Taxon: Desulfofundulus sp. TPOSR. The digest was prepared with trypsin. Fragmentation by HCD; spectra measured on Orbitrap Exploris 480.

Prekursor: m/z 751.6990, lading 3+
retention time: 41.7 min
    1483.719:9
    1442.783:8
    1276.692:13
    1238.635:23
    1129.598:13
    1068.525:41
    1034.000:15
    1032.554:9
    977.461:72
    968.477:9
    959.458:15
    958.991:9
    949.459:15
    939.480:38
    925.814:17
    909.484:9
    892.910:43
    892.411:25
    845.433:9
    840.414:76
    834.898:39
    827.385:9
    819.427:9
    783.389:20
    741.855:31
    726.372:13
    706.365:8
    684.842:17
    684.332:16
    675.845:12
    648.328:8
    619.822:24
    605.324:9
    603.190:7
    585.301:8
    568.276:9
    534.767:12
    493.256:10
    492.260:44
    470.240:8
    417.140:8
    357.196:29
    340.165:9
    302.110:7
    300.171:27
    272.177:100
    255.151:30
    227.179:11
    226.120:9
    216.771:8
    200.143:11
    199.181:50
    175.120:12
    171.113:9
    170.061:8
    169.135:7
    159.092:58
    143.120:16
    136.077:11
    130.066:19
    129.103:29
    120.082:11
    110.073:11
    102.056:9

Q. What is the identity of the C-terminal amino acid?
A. Arginine (R)

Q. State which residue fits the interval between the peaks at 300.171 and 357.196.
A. They sit 57.025 apart, and that matches glycine (G) (residue mass 57.021).

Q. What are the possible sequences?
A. WLGLDWDEGIEVGGPHGPYR - 99%

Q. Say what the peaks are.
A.
y1 175.120
y4 492.260
y6 726.372
y7 783.389
y8 840.414
y9 939.480
y9++ 470.240
y10 1068.525
y10++ 534.767
y12 1238.635
y12++ 619.822
y13++ 684.332
y14++ 741.855
y15++ 834.898
y16++ 892.411
y18++ 977.461
y19++ 1034.000
b2 300.171
b3 357.196
b5 585.301
b18-H2O++ 949.459
a2 272.177
internal LG-CO 143.120
internal LG 171.113
internal DWD 417.140
Imm-E 102.056
Imm-H 110.073
Imm-Y 136.077
Imm-W 159.092
y16++ isotope 892.910